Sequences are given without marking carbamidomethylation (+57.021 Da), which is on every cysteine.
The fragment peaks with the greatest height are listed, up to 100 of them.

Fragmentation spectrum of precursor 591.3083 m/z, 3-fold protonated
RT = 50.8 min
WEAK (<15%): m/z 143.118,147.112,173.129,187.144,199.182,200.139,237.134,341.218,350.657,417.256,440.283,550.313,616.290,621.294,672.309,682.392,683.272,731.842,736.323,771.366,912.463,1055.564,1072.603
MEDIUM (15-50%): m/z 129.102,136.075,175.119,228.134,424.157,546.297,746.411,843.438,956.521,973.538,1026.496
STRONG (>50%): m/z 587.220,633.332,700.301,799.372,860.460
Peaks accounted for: {"y1 +R": 175.119, "y2 +K(gg)": 417.256, "y3 +E": 546.297, "y4 +S": 633.332, "y5 +L": 746.411, "y6 +N": 860.460, "y7 +L": 973.538, "y8 +V": 1072.603, "b4": 424.157, "b5 +Y": 587.220, "b6 +L": 700.301, "b6^2": 350.657, "b7 +V": 799.372, "b8 +L": 912.463, "b9 +N": 1026.496, "y6-NH3": 843.438, "y7-NH3": 956.521, "y8-NH3": 1055.564, "b6-NH3": 683.272, "a6": 672.309, "int. LN-CO": 200.139, "int. LN": 228.134, "int. LNL": 341.218, "int. LVLN": 440.283, "immonium Y": 136.075}
Interpretation: HGDNYLVLNLSEK(gg)R (prob. 99%)
PTMs: a diglycine remnant of ubiquitin on K13 | Mass error: +1.0 ppm | Matched intensity: 87% | Backbone bonds with an ion: 10 of 13 | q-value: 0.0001 | Taxon: Mus musculus | Order not fixed by the main ion series: H1-N4

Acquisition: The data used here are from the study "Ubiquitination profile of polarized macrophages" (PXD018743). The analysed material came from Mus musculus. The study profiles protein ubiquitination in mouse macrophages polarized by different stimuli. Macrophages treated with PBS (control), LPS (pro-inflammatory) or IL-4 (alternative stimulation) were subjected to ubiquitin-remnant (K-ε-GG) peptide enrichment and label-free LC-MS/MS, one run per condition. Sample conditions: material: macrophages; treatment: interleukin-4; extract: K-ε-GG ubiquitin remnant peptide enrichment. Protease used: trypsin. Fragment spectra were generated by HCD and measured on Q Exactive.